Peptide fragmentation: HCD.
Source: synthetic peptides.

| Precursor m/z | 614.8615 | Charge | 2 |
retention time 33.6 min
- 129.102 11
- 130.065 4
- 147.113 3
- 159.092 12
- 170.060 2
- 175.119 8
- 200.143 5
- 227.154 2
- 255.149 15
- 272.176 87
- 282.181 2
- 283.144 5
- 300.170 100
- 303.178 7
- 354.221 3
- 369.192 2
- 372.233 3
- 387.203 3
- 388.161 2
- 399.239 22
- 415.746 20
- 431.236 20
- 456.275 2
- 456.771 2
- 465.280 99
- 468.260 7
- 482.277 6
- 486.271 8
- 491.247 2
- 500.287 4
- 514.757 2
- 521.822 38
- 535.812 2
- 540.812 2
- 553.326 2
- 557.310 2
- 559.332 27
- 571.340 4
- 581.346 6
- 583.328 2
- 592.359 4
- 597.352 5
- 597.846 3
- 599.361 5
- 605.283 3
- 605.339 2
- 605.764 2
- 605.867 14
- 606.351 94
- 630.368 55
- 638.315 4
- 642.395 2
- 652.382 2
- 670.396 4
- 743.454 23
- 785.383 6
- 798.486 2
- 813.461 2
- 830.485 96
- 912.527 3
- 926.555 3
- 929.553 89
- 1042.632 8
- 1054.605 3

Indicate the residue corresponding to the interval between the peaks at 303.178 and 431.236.
The gap equals 128.058 and corresponds to glutamine (Q), which has a residue mass of 128.059.

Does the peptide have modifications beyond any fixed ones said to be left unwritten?
No, there is none to report.

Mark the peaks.
b2 (300.17); y8^2 (465.28); y7 (830.49); parent-NH3^2 (606.35); y8 (929.55); a2 (272.18); y5 (630.37); y9^2 (521.82); y4 (559.33); y6 (743.45); b3 (399.24); y3 (431.24); y7^2 (415.75); W immonium (159.09); b4 (486.27); y1 (175.12); y9 (1042.63); b4-H2O (468.26); y2 (303.18); b5-H2O (581.35); b5 (599.36); b6 (670.40); b9 (1054.61); y6^2 (372.23); y8-NH3 (912.53); y8-NH3^2 (456.77); b6-H2O (652.38); y8-H2O^2 (456.28); b7 (798.49); y7-NH3 (813.46); a6 (642.40)

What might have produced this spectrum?
WLVSLAKQQR (99%)

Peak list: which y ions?
y1, y2, y3, y4, y5, y6, y7, y8 and y9.

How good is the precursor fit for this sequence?
The expected m/z is 614.8617, making the error -0.3 ppm.

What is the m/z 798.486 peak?
m/z 798.486 is labelled b7, which refers to the first 7 residues (WLVSLAK), charge 1+.

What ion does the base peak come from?
At m/z 300.170: b2, corresponding to the first 2 residues (WL), charge 1+.